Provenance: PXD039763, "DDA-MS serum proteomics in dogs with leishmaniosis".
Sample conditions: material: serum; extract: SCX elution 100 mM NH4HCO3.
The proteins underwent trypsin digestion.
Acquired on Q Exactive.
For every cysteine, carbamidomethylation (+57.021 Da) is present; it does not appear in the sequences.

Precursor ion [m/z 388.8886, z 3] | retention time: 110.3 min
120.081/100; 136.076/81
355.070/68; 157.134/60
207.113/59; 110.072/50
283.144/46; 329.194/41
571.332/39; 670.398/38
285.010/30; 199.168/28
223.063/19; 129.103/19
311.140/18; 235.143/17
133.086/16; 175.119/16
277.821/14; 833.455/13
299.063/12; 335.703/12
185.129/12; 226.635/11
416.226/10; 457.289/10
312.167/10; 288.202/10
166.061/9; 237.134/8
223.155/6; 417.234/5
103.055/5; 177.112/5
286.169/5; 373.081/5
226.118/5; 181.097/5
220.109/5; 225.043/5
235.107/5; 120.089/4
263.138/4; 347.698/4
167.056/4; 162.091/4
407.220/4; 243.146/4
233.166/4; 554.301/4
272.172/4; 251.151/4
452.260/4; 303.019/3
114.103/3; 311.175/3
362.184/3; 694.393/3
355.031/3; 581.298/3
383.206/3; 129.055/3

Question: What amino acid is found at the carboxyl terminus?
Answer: That is arginine (R).

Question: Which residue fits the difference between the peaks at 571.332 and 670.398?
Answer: The gap amounts to 99.066; the matching residue is valine (V) at residue mass 99.068.

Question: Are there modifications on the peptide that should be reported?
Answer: None to report.

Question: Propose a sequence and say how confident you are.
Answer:
1. ALFYVNKPGR: 99%

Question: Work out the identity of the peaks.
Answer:
* 175.119 = y1
* 329.194 = y3
* 457.289 = y4
* 571.332 = y5
* 286.169 = y5++
* 670.398 = y6
* 335.703 = y6++
* 833.455 = y7
* 417.234 = y7++
* 185.129 = b2
* 312.167 = y3-NH3
* 554.301 = y5-NH3
* 157.134 = a2
* 235.143 = int. YV-CO
* 243.146 = int. NK
* 263.138 = int. YV
* 283.144 = int. FY-CO
* 311.140 = int. FY
* 120.081 = Imm-F
* 136.076 = Imm-Y

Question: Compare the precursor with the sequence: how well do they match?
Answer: Theory gives m/z 388.8890; the error is then -1.0 ppm.

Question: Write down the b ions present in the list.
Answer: b2.

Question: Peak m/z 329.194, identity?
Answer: The signal at m/z 329.194 corresponds to y3, namely the last 3 residues (PGR), charge 1+.

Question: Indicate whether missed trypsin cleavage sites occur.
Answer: It has none.